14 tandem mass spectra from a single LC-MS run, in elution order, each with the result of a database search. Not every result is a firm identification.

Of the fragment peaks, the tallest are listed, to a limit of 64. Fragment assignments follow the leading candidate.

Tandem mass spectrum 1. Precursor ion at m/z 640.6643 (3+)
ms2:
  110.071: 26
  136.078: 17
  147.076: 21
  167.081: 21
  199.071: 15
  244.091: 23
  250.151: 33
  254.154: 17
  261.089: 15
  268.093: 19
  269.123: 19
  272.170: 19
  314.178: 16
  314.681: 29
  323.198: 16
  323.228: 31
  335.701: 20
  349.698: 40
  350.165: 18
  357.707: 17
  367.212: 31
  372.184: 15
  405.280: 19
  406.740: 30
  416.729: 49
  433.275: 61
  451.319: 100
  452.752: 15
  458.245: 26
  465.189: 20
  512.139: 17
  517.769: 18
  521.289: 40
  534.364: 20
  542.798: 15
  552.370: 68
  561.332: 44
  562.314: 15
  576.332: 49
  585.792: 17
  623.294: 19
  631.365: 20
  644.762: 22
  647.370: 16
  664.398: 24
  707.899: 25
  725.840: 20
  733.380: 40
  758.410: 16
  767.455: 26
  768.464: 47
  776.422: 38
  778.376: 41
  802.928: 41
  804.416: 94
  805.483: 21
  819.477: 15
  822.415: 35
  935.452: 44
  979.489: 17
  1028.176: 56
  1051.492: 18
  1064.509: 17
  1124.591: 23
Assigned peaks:
451.319  y1 +K[TMTpro]
552.370  y2 +T
767.455  y4 +SQ
433.275  b1 +[TMTpro]-Q
561.332  b2 +Q
733.380  b4 +DG
804.416  b5 +A
935.452  b6 +M
1064.509  b7 +E
534.364  y2-H2O
405.280  a1
776.422  a5
244.091  int DGA
768.464  y4 M+1
First choice: [TMTpro]-QQDGAMESSQTK[TMTpro] via the M+2 peak
Chance of being right: 99%
Close rivals: n/a

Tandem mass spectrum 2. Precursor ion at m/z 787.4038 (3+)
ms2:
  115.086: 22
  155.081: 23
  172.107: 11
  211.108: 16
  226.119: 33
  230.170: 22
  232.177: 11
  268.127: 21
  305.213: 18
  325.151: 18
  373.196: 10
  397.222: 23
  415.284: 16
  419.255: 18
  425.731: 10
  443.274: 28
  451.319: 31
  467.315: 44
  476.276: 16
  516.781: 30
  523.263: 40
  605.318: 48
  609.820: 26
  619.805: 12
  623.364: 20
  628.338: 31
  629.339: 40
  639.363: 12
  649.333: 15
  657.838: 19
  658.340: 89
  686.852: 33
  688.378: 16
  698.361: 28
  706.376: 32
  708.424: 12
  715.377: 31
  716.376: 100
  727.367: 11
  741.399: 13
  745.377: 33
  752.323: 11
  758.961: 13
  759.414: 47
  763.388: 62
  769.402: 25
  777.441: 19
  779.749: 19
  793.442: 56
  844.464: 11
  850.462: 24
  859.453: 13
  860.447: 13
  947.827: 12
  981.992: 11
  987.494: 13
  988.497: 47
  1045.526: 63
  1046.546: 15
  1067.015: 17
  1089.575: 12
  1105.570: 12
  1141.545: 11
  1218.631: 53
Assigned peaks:
451.319  y1 +K[TMTpro]
623.364  y3 +GD
793.442  y5 +P[Oxidation]G
397.222  y5^2
850.462  y6 +G
425.731  y6^2
1105.570  y9 +GPT
1218.631  y10 +P[Oxidation]
609.820  y10^2
658.340  y11^2 +P
686.852  y12^2 +G
419.255  b1 +[TMTpro]-N
476.276  b2 +G
605.318  b3 +E
706.376  b4 +T
763.388  b5 +G
860.447  b6 +P
988.497  b7 +Q
1045.526  b8 +G
649.333  y11-H2O^2
745.377  b5-H2O
155.081  int GP
211.108  int PP[Oxidation]
226.119  int PQ
268.127  int GPP[Oxidation]
325.151  int GPP[Oxidation]G
305.213  intact tag
First choice: [TMTpro]-NGETGPQGPP[Oxidation]GPTGP[Oxidation]GGDK[TMTpro]
Chance of being right: 70%
Close rivals: n/a

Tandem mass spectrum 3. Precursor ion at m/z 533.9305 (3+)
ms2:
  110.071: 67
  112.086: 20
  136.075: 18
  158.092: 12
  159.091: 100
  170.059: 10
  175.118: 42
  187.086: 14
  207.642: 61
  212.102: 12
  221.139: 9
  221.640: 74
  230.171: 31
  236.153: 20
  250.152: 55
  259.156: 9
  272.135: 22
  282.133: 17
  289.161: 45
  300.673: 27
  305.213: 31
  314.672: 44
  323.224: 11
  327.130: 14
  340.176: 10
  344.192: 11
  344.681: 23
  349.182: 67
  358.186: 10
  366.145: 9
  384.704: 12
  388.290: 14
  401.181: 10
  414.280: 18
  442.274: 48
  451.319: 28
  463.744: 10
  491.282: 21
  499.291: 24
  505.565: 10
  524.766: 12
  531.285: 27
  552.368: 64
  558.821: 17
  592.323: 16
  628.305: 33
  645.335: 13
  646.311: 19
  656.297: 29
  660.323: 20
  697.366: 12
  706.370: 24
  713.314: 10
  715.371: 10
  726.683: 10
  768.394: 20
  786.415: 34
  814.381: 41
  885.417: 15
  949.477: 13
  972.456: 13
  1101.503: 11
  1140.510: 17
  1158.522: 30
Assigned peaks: none
First choice: none found

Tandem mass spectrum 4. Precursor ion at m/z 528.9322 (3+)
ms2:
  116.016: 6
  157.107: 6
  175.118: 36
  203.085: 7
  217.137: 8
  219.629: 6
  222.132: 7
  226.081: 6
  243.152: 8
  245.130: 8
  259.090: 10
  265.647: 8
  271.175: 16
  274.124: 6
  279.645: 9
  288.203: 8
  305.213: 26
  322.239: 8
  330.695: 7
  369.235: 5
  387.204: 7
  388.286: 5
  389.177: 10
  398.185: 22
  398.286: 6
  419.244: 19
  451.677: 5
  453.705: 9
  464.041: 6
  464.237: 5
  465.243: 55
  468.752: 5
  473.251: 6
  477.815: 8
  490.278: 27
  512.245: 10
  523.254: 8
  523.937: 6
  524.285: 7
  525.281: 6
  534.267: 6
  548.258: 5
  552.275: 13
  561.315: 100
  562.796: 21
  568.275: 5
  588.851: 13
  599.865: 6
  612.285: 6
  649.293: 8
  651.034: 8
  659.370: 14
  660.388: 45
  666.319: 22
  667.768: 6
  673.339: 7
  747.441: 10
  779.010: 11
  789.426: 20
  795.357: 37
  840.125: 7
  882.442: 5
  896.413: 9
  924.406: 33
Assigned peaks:
175.118  y1 +R
288.203  y2 +I
419.244  y3 +M
490.278  y4 +A
561.315  y5 +A
660.388  y6 +V
330.695  y6^2
789.426  y7 +E
465.243  b1 +[TMTpro]-C[Carbamidomethyl]
552.275  b2 +S
666.319  b3 +N
795.357  b4 +E
924.406  b5 +E
157.107  y1-H2O
271.175  y2-NH3
473.251  y4-NH3
534.267  b2-H2O
649.293  b3-NH3
524.285  a2
896.413  a5
203.085  int AM
217.137  int MI-CO
245.130  int MI
259.090  int EE
274.124  int AAM
387.204  int AAMI
305.213  intact tag
First choice: [TMTpro]-C[Carbamidomethyl]SNEEVAAMIR via the M+1 peak
Chance of being right: 99%
Close rivals: n/a

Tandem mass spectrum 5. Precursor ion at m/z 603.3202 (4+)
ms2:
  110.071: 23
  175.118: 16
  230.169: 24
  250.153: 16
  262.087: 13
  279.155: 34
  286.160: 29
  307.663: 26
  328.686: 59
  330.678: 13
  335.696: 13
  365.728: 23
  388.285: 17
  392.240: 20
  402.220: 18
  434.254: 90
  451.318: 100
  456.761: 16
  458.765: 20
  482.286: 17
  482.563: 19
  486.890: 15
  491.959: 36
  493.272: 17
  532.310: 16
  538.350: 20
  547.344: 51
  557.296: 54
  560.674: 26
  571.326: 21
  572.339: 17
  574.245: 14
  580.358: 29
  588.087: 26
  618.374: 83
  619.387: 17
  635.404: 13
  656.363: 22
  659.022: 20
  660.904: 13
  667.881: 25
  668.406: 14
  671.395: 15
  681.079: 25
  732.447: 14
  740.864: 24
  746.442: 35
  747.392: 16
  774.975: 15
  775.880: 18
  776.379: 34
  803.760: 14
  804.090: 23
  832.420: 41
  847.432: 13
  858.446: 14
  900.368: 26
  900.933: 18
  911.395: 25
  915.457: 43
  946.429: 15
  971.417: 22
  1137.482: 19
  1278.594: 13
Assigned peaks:
451.318  y1 +K[TMTpro]
580.358  y2 +E
775.880  y11^2
832.420  y12^2 +I
434.254  b1 +[TMTpro]-E
547.344  b2 +L
618.374  b3 +A
746.442  b4 +Q
572.339  b8^2
671.395  b10^2 +PT
915.457  b14^2
803.760  precursor^3
776.379  y11^2 M+1
804.090  precursor^3 M+1
First choice: [TMTpro]-ELAQIAGRPTEDEDEK[TMTpro] via the M+1 peak
Chance of being right: 90%
Close rivals: n/a

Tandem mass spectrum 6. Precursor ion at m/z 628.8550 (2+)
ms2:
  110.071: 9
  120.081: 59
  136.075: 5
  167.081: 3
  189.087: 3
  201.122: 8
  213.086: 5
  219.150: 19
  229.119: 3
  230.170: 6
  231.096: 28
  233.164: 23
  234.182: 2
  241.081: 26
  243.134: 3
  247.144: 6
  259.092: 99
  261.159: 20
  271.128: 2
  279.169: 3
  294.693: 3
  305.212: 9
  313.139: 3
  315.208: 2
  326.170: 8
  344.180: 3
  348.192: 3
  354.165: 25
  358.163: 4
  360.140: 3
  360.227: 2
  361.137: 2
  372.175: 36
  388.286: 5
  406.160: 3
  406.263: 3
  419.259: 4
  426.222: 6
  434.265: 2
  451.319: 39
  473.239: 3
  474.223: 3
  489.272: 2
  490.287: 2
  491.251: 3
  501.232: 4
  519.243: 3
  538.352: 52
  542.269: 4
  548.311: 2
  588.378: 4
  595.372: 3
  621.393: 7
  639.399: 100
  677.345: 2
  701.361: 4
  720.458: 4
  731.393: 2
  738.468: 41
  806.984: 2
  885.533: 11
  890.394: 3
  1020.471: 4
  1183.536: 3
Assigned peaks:
451.319  y1 +K[TMTpro]
538.352  y2 +S
639.399  y3 +T
738.468  y4 +V
885.533  y5 +F
259.092  b2 +EE
372.175  b3 +L
519.243  b4 +F
621.393  y3-H2O
720.458  y4-H2O
434.265  y5-H2O^2
241.081  b2-H2O
354.165  b3-H2O
501.232  b4-H2O
231.096  a2
344.180  a3
491.251  a4
189.087  int TS
201.122  int VT
219.150  int FV-CO
233.164  int LF-CO
243.134  int EL
247.144  int FV
261.159  int LF
348.192  int FVT
360.227  int LFV
489.272  int ELFV
120.081  F immonium
305.212  intact tag
First choice: EELFVTSK[TMTpro]
Chance of being right: 99%
Close rivals: n/a

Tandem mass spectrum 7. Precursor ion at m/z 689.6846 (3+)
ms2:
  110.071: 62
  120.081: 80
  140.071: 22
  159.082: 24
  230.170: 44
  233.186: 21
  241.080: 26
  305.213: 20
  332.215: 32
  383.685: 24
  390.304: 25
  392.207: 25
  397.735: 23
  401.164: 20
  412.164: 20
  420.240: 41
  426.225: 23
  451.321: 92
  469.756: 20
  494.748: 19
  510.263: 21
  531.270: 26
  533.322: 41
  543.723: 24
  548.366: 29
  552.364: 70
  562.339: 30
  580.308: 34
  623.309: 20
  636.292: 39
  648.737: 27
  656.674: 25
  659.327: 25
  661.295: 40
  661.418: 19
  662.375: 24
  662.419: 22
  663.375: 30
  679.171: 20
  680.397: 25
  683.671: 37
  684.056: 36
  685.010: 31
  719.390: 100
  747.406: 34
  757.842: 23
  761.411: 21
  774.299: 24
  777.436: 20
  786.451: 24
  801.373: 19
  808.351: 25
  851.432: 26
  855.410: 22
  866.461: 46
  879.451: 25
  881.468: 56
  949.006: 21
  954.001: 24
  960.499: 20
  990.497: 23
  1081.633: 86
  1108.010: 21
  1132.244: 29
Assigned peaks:
451.321  y1 +K[TMTpro]
552.364  y2 +T
397.735  y4^2 +NQ
420.240  b1 +[TMTpro]-D
533.322  b2 +I
662.375  b3 +E
719.390  b4 +G
866.461  b5 +F
662.419  y3-H2O
777.436  y4-NH3
120.081  F immonium
305.213  intact tag
663.375  b3 M+1
First choice: [TMTpro]-DIEGFM[Oxidation]EENQTK[TMTpro] via the M+2 peak
Chance of being right: 99%
Close rivals: n/a

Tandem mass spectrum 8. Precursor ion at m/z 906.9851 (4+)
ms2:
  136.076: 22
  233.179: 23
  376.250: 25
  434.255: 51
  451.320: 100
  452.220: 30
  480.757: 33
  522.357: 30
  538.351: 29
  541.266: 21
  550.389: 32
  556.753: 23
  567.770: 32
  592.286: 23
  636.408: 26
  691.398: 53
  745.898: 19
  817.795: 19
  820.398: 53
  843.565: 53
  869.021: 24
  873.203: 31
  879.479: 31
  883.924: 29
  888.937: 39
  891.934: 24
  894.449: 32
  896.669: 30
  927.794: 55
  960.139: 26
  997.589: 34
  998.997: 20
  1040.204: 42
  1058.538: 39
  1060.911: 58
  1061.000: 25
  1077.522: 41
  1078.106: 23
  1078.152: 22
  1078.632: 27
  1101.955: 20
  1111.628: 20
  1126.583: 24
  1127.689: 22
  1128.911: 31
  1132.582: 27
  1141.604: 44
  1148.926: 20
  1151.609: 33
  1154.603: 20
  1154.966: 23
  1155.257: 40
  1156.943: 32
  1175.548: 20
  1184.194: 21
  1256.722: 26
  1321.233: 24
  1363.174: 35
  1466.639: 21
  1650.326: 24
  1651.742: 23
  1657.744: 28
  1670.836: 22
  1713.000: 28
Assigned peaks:
451.320  y1 +K[TMTpro]
550.389  y2 +V
843.565  y5 +PPV
1078.152  y14^2
1127.689  y15^2 +V
1256.722  y17^2 +EE
1321.233  y18^2 +E
434.255  b1 +[TMTpro]-E
820.398  b4 +EQE
927.794  b18^3
960.139  b19^3 +P
1058.538  b22^3 +PVV
136.076  Y immonium
First choice: [TMTpro]-EEQEYEEEVEEEPRPAAK[TMTpro]PPVVK[TMTpro] via the M+1 peak
Chance of being right: 90%
Close rivals: n/a

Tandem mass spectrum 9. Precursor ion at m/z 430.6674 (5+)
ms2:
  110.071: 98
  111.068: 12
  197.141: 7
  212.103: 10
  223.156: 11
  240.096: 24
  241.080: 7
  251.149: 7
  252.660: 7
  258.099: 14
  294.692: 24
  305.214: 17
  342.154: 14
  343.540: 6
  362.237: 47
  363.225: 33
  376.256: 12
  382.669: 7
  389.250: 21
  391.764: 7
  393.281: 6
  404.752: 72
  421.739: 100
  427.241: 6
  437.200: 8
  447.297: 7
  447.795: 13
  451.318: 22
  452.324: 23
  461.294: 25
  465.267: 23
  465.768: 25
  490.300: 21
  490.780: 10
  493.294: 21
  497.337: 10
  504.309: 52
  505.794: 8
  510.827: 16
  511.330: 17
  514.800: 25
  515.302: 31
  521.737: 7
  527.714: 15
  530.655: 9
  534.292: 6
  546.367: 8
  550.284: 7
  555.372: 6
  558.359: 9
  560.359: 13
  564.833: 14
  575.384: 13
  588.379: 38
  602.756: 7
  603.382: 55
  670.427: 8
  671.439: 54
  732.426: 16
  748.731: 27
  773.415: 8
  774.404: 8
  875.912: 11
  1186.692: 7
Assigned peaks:
451.318  y1 +K[TMTpro]
588.379  y2 +H
294.692  y2^2
363.225  y3^2 +H
465.267  y5^2 +GF
514.800  y6^2 +V
343.540  y6^3
530.655  y11^3
362.237  b1 +[TMTpro]-G
558.359  b3 +PV
671.439  b4 +L
404.752  b5^2 +H
461.294  b6^2 +I
510.827  b7^2 +V
560.359  b8^2 +V
223.156  int LH-CO
251.149  int LH
342.154  int GFH
110.071  H immonium
305.214  intact tag
465.768  y5^2 M+1
511.330  b7^2 M+1
515.302  y6^2 M+1
First choice: [TMTpro]-GPVLHIVVVGFHHK[TMTpro] via the M+2 peak
Chance of being right: 99%
Close rivals: n/a

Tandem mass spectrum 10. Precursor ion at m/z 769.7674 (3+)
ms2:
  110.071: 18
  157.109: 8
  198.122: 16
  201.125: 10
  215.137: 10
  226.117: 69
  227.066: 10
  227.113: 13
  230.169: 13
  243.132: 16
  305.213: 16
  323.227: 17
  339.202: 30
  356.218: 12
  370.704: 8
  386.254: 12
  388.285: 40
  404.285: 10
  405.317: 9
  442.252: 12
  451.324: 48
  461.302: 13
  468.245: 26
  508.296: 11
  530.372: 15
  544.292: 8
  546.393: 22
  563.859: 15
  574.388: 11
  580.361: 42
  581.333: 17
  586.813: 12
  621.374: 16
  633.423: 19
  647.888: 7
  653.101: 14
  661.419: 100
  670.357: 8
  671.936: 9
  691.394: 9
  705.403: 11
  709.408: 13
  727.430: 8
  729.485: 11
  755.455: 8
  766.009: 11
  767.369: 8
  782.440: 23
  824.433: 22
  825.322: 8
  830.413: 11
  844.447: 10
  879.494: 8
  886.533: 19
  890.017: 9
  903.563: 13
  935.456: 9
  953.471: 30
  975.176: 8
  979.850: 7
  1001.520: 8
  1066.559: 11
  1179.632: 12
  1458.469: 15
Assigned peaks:
451.324  y1 +K[TMTpro]
580.361  y2 +E
709.408  y3 +E
824.433  y4 +D
953.471  y5 +E
1066.559  y6 +I
1179.632  y7 +L
661.419  b3 +DIK[TMTpro]
886.533  b5 +PQ
621.374  b8^2 +LEL
691.394  y3-H2O
935.456  y5-H2O
201.125  a2
633.423  a3
339.202  int PQL
356.218  int LEL
468.245  int PQLE
581.333  int PQLEL
305.213  intact tag
First choice: DIK[TMTpro]PQLELIEDEEK[TMTpro]
Chance of being right: 99%
Close rivals: n/a

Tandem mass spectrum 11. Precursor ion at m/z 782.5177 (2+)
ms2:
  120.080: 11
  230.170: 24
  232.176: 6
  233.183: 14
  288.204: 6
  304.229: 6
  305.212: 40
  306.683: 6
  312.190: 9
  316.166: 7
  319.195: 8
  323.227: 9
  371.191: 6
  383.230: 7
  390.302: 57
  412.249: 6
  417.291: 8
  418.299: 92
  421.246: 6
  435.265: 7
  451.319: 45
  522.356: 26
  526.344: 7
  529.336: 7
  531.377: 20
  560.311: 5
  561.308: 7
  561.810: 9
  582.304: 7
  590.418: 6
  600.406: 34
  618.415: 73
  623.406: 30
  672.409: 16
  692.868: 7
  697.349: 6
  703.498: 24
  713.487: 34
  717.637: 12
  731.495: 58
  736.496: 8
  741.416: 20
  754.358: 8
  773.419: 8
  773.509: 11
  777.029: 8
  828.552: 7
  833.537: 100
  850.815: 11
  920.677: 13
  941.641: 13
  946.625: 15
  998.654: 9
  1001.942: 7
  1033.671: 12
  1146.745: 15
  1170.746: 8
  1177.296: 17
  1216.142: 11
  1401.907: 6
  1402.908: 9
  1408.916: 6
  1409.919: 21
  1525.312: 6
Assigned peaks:
451.319  y1 +K[TMTpro]
522.356  y2 +A
623.406  y3 +T
736.496  y4 +I
833.537  y5 +P
946.625  y6 +L
1033.671  y7 +S
1146.745  y8 +L
418.299  b1 +[TMTpro]-I
531.377  b2 +L
618.415  b3 +S
731.495  b4 +L
828.552  b5 +P
941.641  b6 +I
600.406  b3-H2O
713.487  b4-H2O
390.302  a1
590.418  a3
773.509  precursor-H2O^2
312.190  int PIT
383.230  int PITA
305.212  intact tag
First choice: [TMTpro]-ILSLPITAK[TMTpro]
Chance of being right: 99%
Close rivals: n/a

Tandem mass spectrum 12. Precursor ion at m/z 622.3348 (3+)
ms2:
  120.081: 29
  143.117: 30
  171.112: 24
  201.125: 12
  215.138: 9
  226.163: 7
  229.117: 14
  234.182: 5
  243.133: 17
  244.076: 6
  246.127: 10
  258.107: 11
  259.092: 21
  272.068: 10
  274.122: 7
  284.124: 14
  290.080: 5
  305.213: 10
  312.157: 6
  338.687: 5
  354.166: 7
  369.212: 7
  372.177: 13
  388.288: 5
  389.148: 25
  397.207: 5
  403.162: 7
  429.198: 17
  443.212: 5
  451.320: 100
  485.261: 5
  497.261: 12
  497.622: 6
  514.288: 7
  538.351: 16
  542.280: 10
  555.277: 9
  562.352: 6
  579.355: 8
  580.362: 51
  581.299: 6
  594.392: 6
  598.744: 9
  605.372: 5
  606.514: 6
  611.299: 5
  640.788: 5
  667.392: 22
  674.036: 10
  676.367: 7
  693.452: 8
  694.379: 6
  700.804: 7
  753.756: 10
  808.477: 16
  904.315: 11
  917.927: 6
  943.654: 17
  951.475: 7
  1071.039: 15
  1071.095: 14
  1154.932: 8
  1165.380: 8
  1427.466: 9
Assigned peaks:
451.320  y1 +K[TMTpro]
226.163  y1^2
580.362  y2 +E
693.452  y3 +L
808.477  y4 +D
171.112  b2 +AV
429.198  b4 +EE
542.280  b5 +L
562.352  y2-H2O
143.117  a2
514.288  a5
354.166  int EEL-H2O
372.177  int EEL
389.148  int C[Carbamidomethyl]LD
403.162  int LEC[Carbamidomethyl]
485.261  int EELL
305.213  intact tag
First choice: AVEELLEC[Carbamidomethyl]LDLEK[TMTpro]
Chance of being right: 99%
Close rivals: n/a

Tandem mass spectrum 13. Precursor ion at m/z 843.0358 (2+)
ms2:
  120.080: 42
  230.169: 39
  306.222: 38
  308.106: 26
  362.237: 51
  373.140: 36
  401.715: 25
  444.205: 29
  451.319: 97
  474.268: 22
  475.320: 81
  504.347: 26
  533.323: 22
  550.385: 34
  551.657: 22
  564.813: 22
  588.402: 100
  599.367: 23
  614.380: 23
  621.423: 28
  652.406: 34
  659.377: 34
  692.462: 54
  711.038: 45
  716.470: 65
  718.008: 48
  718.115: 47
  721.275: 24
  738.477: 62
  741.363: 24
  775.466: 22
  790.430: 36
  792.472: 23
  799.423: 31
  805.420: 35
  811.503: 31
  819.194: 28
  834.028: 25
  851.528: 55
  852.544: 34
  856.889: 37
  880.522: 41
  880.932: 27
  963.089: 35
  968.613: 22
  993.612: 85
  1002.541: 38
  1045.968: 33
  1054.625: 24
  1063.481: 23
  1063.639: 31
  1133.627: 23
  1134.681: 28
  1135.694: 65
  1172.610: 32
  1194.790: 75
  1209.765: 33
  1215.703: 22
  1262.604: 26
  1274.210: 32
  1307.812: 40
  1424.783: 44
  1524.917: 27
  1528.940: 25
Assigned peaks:
451.319  y1 +K[TMTpro]
550.385  y2 +V
621.423  y3 +A
692.462  y4 +A
968.613  y6 +YL
1209.765  y8 +LQ
362.237  b1 +[TMTpro]-G
475.320  b2 +L
588.402  b3 +L
716.470  b4 +Q
1063.639  b7 +YLA
1134.681  b8 +A
834.028  precursor-NH3^2
1135.694  b8 M+1
First choice: [TMTpro]-GLLQYLAAVK[TMTpro] via the M+1 peak
Chance of being right: 99%
Close rivals: n/a

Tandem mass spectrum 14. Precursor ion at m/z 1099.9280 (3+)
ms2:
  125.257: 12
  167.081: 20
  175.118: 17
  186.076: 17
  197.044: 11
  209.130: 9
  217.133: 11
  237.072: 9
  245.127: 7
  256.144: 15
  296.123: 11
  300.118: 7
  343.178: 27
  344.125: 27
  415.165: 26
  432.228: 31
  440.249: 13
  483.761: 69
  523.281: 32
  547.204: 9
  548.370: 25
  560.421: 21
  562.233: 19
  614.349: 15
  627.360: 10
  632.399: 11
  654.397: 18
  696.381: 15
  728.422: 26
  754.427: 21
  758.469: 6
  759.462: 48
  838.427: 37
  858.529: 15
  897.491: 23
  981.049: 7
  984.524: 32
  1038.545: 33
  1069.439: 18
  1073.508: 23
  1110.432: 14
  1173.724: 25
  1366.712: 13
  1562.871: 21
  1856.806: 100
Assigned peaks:
548.370  y2 +PK[TMTpro]
759.462  y4 +PN
858.529  y5 +V
897.491  b6
984.524  b7 +S
1366.712  b10 +PWV
First choice: [TMTpro]-SFGTTVSPWVVPMDALMPFAVPNPK[TMTpro] via the M+1 peak
Chance of being right: 90%
Close rivals: n/a

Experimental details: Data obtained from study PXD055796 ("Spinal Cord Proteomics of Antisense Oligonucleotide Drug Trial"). organism=Homo sapiens. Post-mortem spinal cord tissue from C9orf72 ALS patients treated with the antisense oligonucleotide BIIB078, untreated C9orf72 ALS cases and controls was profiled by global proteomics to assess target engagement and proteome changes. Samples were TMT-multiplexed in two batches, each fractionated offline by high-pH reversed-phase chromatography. Recorded for this sample: run type: fraction series; material: spinal cord tissue; extract: high-pH reversed-phase peptide fraction; fraction: 54. The peptides result from digestion with trypsin. How were the spectra acquired? On Orbitrap Astral, using HCD.